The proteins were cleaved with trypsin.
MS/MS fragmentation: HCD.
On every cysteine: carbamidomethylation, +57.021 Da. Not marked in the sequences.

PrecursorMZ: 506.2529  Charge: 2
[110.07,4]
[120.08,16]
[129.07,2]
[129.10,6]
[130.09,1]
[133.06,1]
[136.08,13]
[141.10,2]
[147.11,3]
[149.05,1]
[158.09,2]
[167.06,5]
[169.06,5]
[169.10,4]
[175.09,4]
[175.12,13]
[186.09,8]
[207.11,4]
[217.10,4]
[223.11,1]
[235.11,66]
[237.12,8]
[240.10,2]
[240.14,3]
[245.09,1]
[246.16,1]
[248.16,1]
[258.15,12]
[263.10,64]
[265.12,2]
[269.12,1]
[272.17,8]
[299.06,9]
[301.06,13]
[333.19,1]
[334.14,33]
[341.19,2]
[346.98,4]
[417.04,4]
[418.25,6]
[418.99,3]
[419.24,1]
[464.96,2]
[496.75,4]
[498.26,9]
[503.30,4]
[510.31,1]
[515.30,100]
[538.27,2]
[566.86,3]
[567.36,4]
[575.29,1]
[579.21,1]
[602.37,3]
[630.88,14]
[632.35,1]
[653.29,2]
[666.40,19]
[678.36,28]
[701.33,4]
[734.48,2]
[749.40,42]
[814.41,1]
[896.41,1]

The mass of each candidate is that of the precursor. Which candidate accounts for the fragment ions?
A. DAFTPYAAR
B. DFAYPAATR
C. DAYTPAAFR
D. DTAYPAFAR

B
For the b and y ions, the match counts are 4 for A, 8 for B, 1 for C and 2 for D.

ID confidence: 0.95
Labelled peaks: 120.08 -> imm. F, 136.08 -> imm. Y, 141.10 -> int. PA-CO, 158.09 -> y1-NH3, 169.10 -> int. PA, 175.12 -> y1, 235.11 -> a2, 240.14 -> int. PAA, 245.09 -> b2-H2O, 258.15 -> y5²⁺, 263.10 -> b2, 334.14 -> b3, 418.25 -> y4, 515.30 -> y5, 678.36 -> y6, 749.40 -> y7